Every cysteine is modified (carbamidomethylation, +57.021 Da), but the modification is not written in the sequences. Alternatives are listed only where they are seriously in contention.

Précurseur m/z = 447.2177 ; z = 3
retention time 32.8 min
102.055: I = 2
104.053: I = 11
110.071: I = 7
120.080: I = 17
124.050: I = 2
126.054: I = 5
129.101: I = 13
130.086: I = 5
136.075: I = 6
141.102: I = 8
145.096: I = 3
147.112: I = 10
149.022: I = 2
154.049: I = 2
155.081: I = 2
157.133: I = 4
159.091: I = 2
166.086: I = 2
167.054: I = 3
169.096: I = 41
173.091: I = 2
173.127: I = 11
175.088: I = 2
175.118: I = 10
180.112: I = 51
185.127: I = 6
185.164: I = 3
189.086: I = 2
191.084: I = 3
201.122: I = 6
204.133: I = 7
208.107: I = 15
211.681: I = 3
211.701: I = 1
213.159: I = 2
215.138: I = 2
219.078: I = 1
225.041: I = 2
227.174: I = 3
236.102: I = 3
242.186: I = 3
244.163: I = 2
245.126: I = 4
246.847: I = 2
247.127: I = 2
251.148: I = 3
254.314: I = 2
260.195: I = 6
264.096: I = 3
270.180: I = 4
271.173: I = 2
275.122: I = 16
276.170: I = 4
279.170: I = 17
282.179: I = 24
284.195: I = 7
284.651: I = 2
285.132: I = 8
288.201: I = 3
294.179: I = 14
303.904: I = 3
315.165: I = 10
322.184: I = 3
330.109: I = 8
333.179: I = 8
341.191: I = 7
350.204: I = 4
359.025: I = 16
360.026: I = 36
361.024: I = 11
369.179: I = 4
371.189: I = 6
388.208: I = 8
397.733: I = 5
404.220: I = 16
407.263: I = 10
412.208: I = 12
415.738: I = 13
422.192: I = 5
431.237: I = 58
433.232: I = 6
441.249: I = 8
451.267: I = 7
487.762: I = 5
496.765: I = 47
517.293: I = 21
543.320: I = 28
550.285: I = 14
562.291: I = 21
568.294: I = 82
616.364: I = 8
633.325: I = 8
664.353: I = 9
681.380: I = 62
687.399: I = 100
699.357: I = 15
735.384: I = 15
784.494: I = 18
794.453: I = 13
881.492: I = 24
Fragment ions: {"147.11": "y1 +K", "294.18": "y2 +F", "431.24": "y3 +H", "568.29": "y4 +H", "284.65": "y4++", "681.38": "y5 +I", "341.19": "y5++", "794.45": "y6 +L", "397.73": "y6++", "881.49": "y7 +S", "441.25": "y7++", "330.11": "b3 +[-17.0265]-QSM", "129.10": "y1-H2O", "130.09": "y1-NH3", "276.17": "y2-H2O", "550.29": "y4-H2O", "664.35": "y5-NH3", "496.77": "y8-H2O++", "562.29": "y9-H2O++", "388.21": "int(IHH)", "422.19": "int(HHF)", "102.06": "E immonium", "104.05": "M immonium", "110.07": "H immonium", "120.08": "F immonium"}
Peptide: [-17.0265]-QSMESLIHHFK [0.99]
PTMs: cyclisation to pyroglutamate on the N-terminus; Molecular formula: C60H90N16O17S; Intensity explained: 39%; Backbone bonds with an ion: 8 of 10; Measured neutral mass: 1338.631 Da

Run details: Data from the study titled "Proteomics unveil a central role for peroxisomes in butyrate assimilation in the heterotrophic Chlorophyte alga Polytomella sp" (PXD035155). The sample originates from Polytomella sp. SAG 198.80. Proteins were cut into peptides with trypsin. Acquisition was done on Q Exactive HF.